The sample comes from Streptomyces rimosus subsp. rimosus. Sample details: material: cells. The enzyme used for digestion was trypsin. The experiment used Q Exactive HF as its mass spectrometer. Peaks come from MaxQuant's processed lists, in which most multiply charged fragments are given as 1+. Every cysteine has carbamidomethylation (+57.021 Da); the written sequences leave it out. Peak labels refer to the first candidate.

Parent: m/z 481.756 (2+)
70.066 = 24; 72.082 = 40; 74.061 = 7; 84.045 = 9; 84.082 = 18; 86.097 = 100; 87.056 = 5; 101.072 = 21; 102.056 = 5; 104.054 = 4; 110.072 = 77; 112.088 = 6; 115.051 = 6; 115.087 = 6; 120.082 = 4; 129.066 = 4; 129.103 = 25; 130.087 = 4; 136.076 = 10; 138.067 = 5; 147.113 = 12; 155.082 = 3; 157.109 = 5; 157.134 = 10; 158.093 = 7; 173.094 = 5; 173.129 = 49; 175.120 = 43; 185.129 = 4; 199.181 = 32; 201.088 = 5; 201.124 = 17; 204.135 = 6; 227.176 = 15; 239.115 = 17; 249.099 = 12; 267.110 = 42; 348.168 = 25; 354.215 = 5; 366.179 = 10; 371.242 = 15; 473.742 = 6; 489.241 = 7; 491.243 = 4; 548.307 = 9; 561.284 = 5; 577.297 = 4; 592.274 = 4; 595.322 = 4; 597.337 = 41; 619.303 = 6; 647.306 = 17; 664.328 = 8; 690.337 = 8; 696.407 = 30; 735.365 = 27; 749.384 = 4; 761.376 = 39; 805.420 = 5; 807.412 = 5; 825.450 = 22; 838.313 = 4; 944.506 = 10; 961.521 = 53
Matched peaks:
70.066 → immonium P
72.082 → immonium V
84.045 → immonium E-H2O
102.056 → immonium E
110.072 → immonium H
112.088 → immonium R-NH3
157.109 → y1-H2O
158.093 → y1-NH3
175.120 → y1
239.115 → a2
249.099 → b2-H2O
267.110 → b2
348.168 → b3-H2O
354.215 → y3-NH3
366.179 → b3
371.242 → y3
592.274 → b5
597.337 → y5
696.407 → y6
825.450 → y7
Assignment: HEVPEPVR
Probability correct: 99%
Modified residues: none; Matched intensity: 42%; Protein: Molecular chaperone Hsp90 (SRIMR7_16025, A0ABY3Z5E6); Precursor neutral mass: 961.497 Da; Residues the ladder does not order: P4-E5, P6-V7